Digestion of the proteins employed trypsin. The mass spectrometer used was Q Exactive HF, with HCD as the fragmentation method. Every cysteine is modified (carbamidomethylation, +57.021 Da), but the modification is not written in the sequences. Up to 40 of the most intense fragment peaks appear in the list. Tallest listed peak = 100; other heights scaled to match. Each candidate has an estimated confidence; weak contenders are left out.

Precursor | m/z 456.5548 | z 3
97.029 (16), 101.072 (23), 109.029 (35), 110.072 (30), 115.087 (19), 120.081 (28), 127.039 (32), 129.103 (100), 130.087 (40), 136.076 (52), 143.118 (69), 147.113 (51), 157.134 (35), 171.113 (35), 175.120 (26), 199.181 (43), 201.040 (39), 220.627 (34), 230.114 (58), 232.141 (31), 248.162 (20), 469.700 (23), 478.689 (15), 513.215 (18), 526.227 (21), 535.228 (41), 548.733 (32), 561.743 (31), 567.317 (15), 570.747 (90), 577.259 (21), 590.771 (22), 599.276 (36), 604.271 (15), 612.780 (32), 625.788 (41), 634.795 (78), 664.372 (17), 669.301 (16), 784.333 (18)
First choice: unidentified